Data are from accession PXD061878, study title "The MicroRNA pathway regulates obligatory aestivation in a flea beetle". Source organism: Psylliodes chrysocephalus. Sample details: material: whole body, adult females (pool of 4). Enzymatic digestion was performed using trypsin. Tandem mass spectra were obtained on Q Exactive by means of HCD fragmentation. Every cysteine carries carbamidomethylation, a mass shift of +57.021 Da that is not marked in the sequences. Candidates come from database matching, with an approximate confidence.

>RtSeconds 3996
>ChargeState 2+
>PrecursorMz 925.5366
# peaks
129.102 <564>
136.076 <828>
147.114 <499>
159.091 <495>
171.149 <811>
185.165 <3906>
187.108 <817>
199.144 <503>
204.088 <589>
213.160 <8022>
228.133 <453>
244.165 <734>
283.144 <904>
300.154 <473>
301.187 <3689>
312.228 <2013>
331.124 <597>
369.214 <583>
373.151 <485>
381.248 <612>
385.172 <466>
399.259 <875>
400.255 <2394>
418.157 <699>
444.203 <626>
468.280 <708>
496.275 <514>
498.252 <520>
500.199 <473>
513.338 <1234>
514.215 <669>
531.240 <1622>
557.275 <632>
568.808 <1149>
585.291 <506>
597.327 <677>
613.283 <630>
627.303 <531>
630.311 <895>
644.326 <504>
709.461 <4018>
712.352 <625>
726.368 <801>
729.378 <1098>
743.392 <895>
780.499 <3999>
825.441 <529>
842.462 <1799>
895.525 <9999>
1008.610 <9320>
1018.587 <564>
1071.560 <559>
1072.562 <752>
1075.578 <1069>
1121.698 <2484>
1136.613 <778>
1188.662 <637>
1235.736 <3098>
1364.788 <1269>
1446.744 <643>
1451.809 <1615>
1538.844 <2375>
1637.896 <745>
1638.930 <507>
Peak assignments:
147.114	y1
244.165	y2
301.187	y3
400.255	y4
513.338	y5
709.461	y7
780.499	y8
895.525	y9
1008.610	y10
1121.698	y11
1235.736	y12
1364.788	y13
1451.809	y14
1538.844	y15
213.160	b2
312.228	b3
399.259	b4
729.378	b7
842.462	b8
129.102	y1-H2O
381.248	b4-H2O
468.280	b5-H2O
597.327	b6-H2O
712.352	b7-NH3
825.441	b8-NH3
185.165	a2
171.149	internal-VV-CO
187.108	internal-VS
199.144	internal-VV
228.133	internal-NL
300.154	internal-IDA
331.124	internal-SEN
418.157	internal-SSEN
Call: LVVSSENLIDAPVIVGPK, confident, 99%
Formula: C84H144N20O26 | Calculated mass: 1849.0561 Da | Precursor error: +1.4 ppm | Share of listed intensity explained: 77% | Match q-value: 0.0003 | Protein match: Dolichyl-diphosphooligosaccharide--protein glycosyltransferase 48 kDa subunit (PSYICH_LOCUS12072, A0A9P0D243) | Protein positions: 147-164 | Stretches of unproven order: L1-V2, P12-V13